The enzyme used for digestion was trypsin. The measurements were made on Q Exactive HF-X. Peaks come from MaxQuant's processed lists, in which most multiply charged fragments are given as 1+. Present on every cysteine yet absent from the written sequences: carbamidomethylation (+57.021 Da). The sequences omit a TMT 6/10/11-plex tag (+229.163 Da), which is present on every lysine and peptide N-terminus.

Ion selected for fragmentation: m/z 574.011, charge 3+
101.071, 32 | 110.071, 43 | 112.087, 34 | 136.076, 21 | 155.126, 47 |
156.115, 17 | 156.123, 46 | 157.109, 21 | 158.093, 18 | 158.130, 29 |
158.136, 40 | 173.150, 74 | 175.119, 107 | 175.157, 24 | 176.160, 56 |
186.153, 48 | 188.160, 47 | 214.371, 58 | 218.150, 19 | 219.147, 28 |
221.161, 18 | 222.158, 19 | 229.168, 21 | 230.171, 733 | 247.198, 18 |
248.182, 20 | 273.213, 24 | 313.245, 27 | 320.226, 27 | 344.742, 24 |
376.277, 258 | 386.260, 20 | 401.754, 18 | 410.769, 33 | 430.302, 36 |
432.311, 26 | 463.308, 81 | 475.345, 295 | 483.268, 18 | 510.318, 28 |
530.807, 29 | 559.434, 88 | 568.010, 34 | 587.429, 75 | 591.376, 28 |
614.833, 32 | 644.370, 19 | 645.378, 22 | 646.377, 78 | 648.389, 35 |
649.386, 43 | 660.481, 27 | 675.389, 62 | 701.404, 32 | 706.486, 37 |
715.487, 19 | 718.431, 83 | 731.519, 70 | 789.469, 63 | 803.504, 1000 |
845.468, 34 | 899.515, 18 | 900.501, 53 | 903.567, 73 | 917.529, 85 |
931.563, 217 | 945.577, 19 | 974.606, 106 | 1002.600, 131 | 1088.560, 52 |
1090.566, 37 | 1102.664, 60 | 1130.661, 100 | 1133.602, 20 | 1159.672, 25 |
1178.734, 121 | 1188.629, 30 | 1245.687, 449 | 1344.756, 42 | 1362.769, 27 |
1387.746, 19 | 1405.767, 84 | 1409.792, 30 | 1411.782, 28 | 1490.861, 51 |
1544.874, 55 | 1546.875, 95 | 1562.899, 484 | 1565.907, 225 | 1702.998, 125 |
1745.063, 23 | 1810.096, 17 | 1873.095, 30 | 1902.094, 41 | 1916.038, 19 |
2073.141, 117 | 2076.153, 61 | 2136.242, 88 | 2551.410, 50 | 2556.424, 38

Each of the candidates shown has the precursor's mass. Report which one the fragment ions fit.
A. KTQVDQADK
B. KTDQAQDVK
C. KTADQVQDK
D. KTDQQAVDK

Answer: B, KTDQAQDVK. Matches among the b and y ions: 5 for A, 14 for B, 7 for C and 10 for D.

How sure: very strong, 99%
Ion assignments: 101.071 -> imm. Q | 230.171 -> tag ion | 344.742 -> b2(2+) | 376.277 -> y1 | 475.345 -> y2 | 559.434 -> a1 | 568.010 -> precursor-H2O(3+) | 587.429 -> b1 | 614.833 -> b7-NH3(2+) | 660.481 -> a2 | 701.404 -> y4-NH3 | 718.431 -> y4 | 789.469 -> y5 | 803.504 -> b3 | 899.515 -> y6-H2O | 900.501 -> y6-NH3 | 903.567 -> a4 | 917.529 -> y6 | 931.563 -> b4 | 974.606 -> a5 | 1002.600 -> b5 | 1102.664 -> a6 | 1130.661 -> b6 | 1133.602 -> y8 | 1245.687 -> b7 | 1344.756 -> b8